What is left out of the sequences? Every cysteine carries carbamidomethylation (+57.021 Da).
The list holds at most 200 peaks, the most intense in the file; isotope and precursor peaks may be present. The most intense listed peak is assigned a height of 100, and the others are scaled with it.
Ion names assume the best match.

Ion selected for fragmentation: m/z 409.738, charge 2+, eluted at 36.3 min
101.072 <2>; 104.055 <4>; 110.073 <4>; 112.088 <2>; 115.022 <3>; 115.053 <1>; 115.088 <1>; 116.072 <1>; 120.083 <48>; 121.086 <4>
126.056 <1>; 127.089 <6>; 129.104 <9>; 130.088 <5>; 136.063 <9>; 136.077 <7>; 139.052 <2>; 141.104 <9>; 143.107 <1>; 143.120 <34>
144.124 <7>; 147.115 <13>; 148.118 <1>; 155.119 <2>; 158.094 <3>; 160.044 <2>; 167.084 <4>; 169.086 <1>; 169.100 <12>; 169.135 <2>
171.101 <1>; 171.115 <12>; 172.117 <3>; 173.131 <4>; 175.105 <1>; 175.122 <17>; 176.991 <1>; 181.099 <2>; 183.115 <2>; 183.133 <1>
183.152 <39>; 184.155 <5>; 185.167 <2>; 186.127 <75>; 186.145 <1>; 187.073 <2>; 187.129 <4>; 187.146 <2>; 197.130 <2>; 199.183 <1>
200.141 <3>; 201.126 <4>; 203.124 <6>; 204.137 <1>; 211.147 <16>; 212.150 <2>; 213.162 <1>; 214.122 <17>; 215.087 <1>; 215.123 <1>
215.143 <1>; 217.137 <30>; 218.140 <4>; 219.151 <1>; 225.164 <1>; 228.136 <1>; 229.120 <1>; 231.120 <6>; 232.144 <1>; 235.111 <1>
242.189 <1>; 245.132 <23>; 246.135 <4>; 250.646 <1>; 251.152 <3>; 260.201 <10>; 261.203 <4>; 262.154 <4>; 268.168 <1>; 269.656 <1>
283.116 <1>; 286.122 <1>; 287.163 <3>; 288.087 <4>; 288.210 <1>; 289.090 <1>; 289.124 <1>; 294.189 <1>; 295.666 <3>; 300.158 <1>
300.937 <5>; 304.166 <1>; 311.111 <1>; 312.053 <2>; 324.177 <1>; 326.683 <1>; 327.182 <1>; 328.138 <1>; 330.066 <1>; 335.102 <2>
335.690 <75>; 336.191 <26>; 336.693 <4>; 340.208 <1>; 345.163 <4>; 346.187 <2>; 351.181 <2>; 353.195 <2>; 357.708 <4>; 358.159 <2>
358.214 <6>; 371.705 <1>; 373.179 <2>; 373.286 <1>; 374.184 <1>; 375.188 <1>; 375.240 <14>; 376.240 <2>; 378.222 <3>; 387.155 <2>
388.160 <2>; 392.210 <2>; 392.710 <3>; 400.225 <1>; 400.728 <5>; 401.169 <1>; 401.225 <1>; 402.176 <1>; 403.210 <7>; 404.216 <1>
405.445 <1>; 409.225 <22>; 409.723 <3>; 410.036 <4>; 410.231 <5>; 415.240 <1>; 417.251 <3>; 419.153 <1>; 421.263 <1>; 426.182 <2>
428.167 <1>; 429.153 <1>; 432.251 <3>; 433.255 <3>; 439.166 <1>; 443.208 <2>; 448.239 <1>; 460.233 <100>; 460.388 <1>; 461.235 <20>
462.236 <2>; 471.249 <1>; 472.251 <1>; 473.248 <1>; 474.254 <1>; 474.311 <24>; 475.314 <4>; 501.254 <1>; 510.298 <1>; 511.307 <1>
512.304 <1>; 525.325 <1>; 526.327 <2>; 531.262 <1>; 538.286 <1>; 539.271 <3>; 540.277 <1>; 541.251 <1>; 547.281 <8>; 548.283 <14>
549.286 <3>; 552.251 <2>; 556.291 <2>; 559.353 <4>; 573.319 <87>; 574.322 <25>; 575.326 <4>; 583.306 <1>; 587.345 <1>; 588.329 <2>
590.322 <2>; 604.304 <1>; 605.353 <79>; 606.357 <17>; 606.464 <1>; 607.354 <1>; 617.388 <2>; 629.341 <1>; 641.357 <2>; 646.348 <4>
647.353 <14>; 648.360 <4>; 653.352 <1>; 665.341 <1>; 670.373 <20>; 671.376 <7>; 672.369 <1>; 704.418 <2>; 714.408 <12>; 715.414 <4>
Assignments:
m/z 175.12: y1 +R
m/z 262.15: y2 +S
m/z 375.24: y3 +I
m/z 474.31: y4 +V
m/z 605.35: y5 +M
m/z 704.42: y6 +V
m/z 214.12: b2 +NV
m/z 345.16: b3 +M
m/z 158.09: y1-NH3
m/z 358.21: y3-NH3
m/z 587.35: y5-H2O
m/z 588.33: y5-NH3
m/z 328.14: b3-NH3
m/z 186.13: a2
m/z 400.73: precursor-H2O++
m/z 104.06: imm. M
m/z 112.09: imm. R-NH3
m/z 187.13: a2 M+1
m/z 215.12: b2 M+1
m/z 376.24: y3 M+1
m/z 401.23: precursor-H2O++ M+1
m/z 475.31: y4 M+1
m/z 606.36: y5 M+1
m/z 607.35: y5 M+2
Proposed sequence: NVMVISR, high, 99%
Modified residues: none; Calculated monoisotopic mass: 817.4480 Da; Explained intensity: 22%; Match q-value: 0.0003; Measured neutral mass: 817.461 Da
Probably mixed in: FPLGGNGR, charge 2, m/z 409.23; its peaks: y2 232.14, b2 245.13, y3 346.19, y4 403.21, b4 415.24, y5 460.23, y6 573.32, y7 670.37

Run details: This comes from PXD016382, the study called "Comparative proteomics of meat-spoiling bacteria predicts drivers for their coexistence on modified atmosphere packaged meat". Recorded for this sample: material: bacterial cells; medium: meat simulation medium; time: exponential growth phase. The peptides result from digestion with trypsin. Fragment spectra were generated by HCD and measured on Q Exactive HF-X.